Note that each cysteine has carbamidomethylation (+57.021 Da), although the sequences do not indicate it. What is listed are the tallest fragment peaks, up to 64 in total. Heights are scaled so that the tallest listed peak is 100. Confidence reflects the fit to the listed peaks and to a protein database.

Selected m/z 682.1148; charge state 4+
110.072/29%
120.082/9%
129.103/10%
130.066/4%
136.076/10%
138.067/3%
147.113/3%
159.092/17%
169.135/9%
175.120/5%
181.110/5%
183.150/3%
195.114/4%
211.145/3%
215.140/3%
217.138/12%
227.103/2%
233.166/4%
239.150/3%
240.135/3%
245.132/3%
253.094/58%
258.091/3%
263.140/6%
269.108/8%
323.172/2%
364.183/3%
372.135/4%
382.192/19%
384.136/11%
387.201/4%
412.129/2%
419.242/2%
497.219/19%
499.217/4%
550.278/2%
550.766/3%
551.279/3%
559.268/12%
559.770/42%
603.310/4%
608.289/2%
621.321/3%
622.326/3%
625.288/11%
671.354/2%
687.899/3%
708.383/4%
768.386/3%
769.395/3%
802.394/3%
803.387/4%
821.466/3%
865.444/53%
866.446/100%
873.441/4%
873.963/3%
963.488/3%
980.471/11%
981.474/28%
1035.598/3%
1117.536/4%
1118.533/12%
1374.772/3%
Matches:
* QKPLVNNWPCNPELTLIAHLPDR - 0.90
Precursor error: +4.8 ppm
Explained intensity: 31%
Cleavages seen: 9 of 22
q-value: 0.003
Taxon: Homo sapiens
Stretches of unproven order: K2-W8, C10-N11, P12-L14, T15-L16, A18-L20, P21-D22
Identified fragments: 866.446 y22+++, 110.072 Imm-H, 159.092 Imm-W, 175.120 y1, 708.383 y6, 387.201 y3, 873.441 y15++, 372.135 internal-PCN, 239.150 b2-H2O, 821.466 y7, 1374.772 y12, 240.135 b2-NH3, 1035.598 y9, 963.488 b8-NH3, 687.899 y12++, 550.278 y14+++, 419.242 internal-AHLP

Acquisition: The sample material stems from Homo sapiens. Proteolysis: trypsin. The spectra come from Q Exactive, and fragmentation was by HCD.